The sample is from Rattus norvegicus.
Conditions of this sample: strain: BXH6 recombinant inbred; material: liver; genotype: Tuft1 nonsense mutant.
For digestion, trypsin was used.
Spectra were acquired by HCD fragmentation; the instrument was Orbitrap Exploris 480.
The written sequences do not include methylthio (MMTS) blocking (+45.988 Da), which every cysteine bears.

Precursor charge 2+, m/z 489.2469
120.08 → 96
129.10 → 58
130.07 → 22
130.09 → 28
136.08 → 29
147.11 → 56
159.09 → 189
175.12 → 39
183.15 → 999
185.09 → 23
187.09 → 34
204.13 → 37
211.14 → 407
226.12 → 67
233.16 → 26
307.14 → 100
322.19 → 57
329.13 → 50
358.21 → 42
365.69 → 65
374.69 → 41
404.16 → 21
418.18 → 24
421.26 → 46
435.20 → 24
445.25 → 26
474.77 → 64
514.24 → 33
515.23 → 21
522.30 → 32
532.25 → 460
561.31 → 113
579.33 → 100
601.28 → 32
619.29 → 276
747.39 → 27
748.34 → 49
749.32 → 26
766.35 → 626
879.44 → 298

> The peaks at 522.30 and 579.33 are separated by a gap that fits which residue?
The two peaks differ by 57.03; this matches glycine (G), residue mass 57.02.

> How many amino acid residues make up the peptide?
8 amino acid residues.

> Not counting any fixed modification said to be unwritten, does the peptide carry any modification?
Yes. The peptide carries the following: cyclisation to pyroglutamate on the N-terminus.

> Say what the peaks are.
y1+ +R at 175.12; y2+ +F at 322.19; y3+ +V at 421.26; y4+ +T at 522.30; y5+ +G at 579.33; y5-H2O+ at 561.31; y6-H2O+ at 747.39; y6-NH3++ at 374.69; a2+ at 185.09; immonium F at 120.08; immonium W at 159.09

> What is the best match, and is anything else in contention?
[Gln->pyro-Glu]-QTWGTVFR
Certainty: confident
Next best: nothing close

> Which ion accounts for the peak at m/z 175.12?
For m/z 175.12, the assignment is y1+: the last residue (R), charge 1+.

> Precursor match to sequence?
Calculated m/z 489.2456 implies an error of +2.6 ppm.